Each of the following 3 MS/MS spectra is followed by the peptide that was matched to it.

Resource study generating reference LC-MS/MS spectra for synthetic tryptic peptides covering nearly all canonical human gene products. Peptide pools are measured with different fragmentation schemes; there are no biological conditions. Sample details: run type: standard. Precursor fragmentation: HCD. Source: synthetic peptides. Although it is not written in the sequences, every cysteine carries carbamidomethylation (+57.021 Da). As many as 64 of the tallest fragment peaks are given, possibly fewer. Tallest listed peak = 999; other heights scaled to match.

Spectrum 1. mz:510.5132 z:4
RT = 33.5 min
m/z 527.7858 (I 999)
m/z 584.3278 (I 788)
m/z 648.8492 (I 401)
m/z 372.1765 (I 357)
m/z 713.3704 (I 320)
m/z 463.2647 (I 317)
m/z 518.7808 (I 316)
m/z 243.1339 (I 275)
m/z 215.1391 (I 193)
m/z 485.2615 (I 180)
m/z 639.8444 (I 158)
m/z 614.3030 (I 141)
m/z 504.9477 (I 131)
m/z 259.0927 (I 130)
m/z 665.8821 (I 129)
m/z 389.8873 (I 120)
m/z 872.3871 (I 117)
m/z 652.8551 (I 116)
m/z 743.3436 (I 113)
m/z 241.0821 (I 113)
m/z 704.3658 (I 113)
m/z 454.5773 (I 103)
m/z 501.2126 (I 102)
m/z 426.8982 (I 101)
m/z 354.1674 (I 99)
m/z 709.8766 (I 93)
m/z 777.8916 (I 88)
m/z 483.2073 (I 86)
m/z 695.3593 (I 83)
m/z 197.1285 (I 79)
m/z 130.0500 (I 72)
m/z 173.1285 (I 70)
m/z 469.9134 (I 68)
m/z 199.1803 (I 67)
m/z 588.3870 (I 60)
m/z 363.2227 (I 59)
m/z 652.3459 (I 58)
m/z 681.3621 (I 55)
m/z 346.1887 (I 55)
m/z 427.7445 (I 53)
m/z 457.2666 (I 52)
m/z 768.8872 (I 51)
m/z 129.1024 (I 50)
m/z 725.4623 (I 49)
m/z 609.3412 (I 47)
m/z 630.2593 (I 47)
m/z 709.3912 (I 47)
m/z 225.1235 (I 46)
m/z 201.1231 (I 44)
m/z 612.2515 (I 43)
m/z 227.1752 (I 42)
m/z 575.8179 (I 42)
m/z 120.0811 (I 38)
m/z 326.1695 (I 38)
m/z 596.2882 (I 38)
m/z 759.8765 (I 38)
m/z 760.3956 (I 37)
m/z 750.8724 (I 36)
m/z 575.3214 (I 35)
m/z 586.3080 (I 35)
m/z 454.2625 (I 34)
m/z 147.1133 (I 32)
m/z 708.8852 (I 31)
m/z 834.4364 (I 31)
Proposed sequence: IEELEEEIEAEHTLRAK
Posterior probability: 0.99
Error: +0.9 ppm | Observed mass: 2038.024 Da
Explained peaks: 129.1024 (y1-H2O); 147.1133 (y1); 201.1231 (y2-NH3); 215.1391 (a2); 225.1235 (b2-H2O); 241.0821 (internal EE-H2O); 243.1339 (b2); 259.0927 (internal EE); 354.1674 (b3-H2O); 363.2227 (y6^2); 372.1765 (b3); 389.8873 (y10^3); 427.7445 (y7^2); 454.2625 (y8-H2O^2); 457.2666 (a4); 463.2647 (y8^2); 485.2615 (b4); 518.7808 (y9-H2O^2); 527.7858 (y9^2); 575.3214 (y10-H2O^2); 575.8179 (y10-NH3^2); 584.3278 (y10^2); 586.3080 (a5); 588.3870 (y5); 596.2882 (b5-H2O); 614.3030 (b5); 639.8444 (y11-H2O^2); 648.8492 (y11^2); 704.3658 (y12-H2O^2); 713.3704 (y12^2); 743.3436 (b6); 768.8872 (y13-H2O^2); 777.8916 (y13^2); 834.4364 (y14^2); 872.3871 (b7)

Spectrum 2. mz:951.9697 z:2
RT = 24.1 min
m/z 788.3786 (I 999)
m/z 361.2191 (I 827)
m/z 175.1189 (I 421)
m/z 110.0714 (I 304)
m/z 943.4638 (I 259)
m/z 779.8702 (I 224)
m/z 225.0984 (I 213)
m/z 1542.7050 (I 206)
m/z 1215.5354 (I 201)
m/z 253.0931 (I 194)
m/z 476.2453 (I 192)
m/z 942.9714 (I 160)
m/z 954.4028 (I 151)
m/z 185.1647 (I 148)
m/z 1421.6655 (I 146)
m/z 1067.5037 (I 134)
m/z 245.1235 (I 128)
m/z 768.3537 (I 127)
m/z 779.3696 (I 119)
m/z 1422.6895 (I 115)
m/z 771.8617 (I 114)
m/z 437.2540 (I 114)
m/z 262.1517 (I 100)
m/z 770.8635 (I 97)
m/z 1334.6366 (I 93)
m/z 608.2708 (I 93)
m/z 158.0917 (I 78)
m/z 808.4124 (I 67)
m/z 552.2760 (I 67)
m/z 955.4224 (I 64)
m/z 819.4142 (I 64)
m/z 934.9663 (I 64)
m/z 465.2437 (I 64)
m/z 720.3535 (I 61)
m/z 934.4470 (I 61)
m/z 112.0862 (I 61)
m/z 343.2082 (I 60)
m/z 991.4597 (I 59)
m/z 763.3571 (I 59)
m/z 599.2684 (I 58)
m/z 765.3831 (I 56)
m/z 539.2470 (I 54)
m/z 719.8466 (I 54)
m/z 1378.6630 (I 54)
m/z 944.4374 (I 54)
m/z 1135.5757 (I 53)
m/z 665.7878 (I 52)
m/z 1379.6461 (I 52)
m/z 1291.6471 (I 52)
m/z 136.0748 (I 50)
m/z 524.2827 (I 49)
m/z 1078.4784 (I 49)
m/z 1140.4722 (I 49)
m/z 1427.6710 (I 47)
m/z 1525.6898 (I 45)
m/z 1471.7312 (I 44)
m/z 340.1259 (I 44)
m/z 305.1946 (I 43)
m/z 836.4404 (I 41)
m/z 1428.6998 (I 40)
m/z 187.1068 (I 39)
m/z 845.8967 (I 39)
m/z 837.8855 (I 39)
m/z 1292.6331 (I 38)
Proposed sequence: VIDHSGARLGEYEDVSR
Posterior probability: 0.99
Error: +0.9 ppm | Observed mass: 1901.925 Da
Explained peaks: 110.0714 (imm(H)); 112.0862 (imm(R-NH3)); 136.0748 (imm(Y)); 158.0917 (y1-NH3); 175.1189 (y1); 185.1647 (a2); 187.1068 (internal VS); 225.0984 (internal HS); 245.1235 (y2-NH3); 253.0931 (internal DH); 262.1517 (y2); 340.1259 (internal DHS); 343.2082 (y3-H2O); 361.2191 (y3); 465.2437 (b4); 476.2453 (y4); 524.2827 (a5); 552.2760 (b5); 719.8466 (y13^2); 720.3535 (y13^2 M+1); 763.3571 (b14-NH3^2); 768.3537 (y6); 771.8617 (b14^2); 779.3696 (y14-H2O^2); 779.8702 (y14-NH3^2); 788.3786 (y14^2); 819.4142 (b8-NH3); 836.4404 (b8); 845.8967 (y15^2); 942.9714 (precursor-H2O^2); 943.4638 (precursor-NH3^2); 954.4028 (y8); 1067.5037 (y9); 1135.5757 (b11); 1334.6366 (y12-NH3); 1421.6655 (y13-NH3); 1427.6710 (b13); 1525.6898 (b14-NH3); 1542.7050 (b14)

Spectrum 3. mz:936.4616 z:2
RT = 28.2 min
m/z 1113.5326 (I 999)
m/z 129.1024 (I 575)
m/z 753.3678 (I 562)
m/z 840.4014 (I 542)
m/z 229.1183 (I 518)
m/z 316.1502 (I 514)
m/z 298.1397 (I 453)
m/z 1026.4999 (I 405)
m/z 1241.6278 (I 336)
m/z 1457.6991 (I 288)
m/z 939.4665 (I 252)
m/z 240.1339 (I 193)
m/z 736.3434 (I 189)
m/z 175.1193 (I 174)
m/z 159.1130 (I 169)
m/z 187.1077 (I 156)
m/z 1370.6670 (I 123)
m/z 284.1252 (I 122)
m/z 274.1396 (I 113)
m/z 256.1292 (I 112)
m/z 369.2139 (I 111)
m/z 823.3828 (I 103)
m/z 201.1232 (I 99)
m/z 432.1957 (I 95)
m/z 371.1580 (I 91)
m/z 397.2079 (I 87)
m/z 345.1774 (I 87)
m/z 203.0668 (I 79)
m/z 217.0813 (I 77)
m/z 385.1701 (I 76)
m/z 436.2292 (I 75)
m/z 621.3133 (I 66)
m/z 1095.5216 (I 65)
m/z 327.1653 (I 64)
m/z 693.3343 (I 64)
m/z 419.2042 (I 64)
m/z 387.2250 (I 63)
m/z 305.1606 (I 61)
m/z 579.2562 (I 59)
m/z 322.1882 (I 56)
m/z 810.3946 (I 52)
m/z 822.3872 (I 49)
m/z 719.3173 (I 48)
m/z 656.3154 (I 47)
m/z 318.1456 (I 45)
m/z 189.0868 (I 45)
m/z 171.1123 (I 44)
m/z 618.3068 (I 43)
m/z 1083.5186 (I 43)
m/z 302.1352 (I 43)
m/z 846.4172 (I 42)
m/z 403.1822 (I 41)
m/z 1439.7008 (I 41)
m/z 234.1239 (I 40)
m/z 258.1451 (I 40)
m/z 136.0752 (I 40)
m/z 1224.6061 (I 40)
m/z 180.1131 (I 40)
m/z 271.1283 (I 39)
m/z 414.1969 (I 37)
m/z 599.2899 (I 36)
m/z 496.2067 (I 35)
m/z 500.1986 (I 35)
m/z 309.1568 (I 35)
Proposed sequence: LDSVSEKSSVSPGYNFR
Posterior probability: 0.99
Error: +1.4 ppm | Observed mass: 1870.909 Da
Explained peaks: 136.0752 (imm(Y)); 159.1130 (internal SV-CO); 175.1193 (y1); 187.1077 (internal SV); 189.0868 (internal SE-CO); 201.1232 (a2); 203.0668 (internal DS); 217.0813 (internal SE); 229.1183 (b2); 240.1339 (internal EK-H2O); 256.1292 (internal SVS-H2O); 258.1451 (internal EK); 274.1396 (internal SVS); 284.1252 (internal DSV-H2O); 298.1397 (b3-H2O); 302.1352 (internal DSV); 305.1606 (y2-NH3); 316.1502 (b3); 318.1456 (internal PGY); 322.1882 (y2); 327.1653 (internal SEK-H2O); 345.1774 (internal SEK); 397.2079 (b4-H2O); 403.1822 (internal SVSE); 419.2042 (y3-NH3); 436.2292 (y3); 579.2562 (internal PGYNF); 599.2899 (y4); 621.3133 (y11^2); 656.3154 (y5); 736.3434 (y6-NH3); 753.3678 (y6); 822.3872 (y7-H2O); 840.4014 (y7); 846.4172 (b8); 939.4665 (y8); 1026.4999 (y9); 1095.5216 (y10-H2O); 1113.5326 (y10); 1224.6061 (y11-NH3); 1241.6278 (y11); 1370.6670 (y12); 1439.7008 (y13-H2O); 1457.6991 (y13)